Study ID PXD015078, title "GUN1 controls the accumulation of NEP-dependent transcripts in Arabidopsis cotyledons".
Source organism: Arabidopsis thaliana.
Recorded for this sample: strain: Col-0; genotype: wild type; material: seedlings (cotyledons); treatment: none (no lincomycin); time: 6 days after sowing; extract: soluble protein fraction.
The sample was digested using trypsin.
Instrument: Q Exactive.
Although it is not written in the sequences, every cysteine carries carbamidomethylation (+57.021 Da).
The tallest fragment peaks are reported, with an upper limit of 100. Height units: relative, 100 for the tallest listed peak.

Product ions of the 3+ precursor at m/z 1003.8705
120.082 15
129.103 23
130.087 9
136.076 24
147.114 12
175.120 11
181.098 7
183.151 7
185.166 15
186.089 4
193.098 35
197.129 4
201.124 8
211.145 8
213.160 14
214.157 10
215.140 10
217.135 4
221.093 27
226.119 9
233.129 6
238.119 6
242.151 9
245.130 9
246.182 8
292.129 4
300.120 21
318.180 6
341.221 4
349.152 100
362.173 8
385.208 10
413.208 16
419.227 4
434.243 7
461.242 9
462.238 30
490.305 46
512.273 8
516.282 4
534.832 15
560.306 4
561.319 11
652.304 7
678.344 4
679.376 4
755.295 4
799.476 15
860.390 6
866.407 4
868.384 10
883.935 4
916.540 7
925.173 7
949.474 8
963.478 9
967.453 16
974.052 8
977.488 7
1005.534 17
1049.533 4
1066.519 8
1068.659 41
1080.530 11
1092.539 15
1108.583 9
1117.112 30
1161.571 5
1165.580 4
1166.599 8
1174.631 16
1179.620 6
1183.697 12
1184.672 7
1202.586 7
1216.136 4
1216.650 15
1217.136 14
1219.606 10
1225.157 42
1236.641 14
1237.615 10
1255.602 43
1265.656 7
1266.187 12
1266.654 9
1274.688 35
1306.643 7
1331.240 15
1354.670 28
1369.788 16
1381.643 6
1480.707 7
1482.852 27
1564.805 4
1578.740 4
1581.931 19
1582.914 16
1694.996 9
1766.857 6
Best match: GYQIVTN[Deamidated]GTENHLVLWDLRPLGLTGNK
How sure: 85%
Close rivals: GYQIVTNGTEN[Deamidated]HLVLWDLRPLGLTGNK (10%)
The site of the modification is ambiguous.
Modified residues: deamidation on N7; Error: +5.9 ppm; Bonds covered: 17 of 26; Observed mass: 3008.590 Da; Residues the ladder does not order: G1-Y2, G8-N11, L18-R19, P20-L23, G25-N26
Interpreted peaks for the first candidate: y1-H2O (129.103), y1-NH3 (130.087), immonium Y (136.076), y1 (147.114), int PL-CO (183.151), int IV-CO (185.166), a2 (193.098), int LT-H2O (197.129), int VT (201.124), int PL (211.145), int IV (213.160), int QI-CO (214.157), int LT (215.140), b2 (221.093), int QI (242.151), int YQ (292.129), y3 (318.180), int QIV (341.221), b3 (349.152), y4 (419.227), a4 (434.243), b4 (462.238), y10²⁺ (534.832), y8 (799.476), y16²⁺ (916.540), y10 (1068.659), y20-NH3²⁺ (1108.583), y20²⁺ (1117.112), y21²⁺ (1174.631), y11 (1183.697), y22-H2O²⁺ (1216.136), y22-NH3²⁺ (1216.650), y22²⁺ (1225.157), y23-NH3²⁺ (1266.187), y23²⁺ (1274.688), y24²⁺ (1331.240), y12 (1369.788), y13 (1482.852), y14 (1581.931), y15 (1694.996)